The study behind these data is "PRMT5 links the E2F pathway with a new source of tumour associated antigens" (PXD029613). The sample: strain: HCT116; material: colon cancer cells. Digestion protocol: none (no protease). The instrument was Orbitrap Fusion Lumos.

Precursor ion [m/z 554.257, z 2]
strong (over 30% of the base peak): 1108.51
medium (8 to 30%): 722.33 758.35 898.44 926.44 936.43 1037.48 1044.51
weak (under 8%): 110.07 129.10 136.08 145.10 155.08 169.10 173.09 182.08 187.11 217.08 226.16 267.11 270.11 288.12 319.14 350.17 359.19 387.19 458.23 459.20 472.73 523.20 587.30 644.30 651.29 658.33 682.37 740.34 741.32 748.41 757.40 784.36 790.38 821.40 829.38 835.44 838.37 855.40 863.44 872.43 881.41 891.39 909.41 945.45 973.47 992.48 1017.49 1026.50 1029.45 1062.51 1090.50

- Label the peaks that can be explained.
  y_1+ +Y 182.08 | y_3+ +PA 350.17 | y_6+ +RKN 748.41 | y_7+ +D 863.44 | y_8+ +E 992.48 | b_5+ 644.30 | b_6+ +N 758.35 | b_7+ +P 855.40 | b_8+ +A 926.44 | b_6-H2O+ 740.34 | b_6-NH3+ 741.32 | b_7-NH3+ 838.37 | b_8-NH3+ 909.41 | a_2+ 217.08 | a_8+ 898.44 | Y immonium 136.08

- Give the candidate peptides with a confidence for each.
  DEDRKNPAY, probability 99%

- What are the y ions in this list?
  y1, y3, y6, y7 and y8.

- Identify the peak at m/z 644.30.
  At m/z 644.30: b_5+, corresponding to the first 5 residues (DEDRK), charge 1+.

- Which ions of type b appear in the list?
  b5, b6, b7 and b8.

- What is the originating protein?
  Protein CASC3 (CASC3, O15234), residues 173 to 181.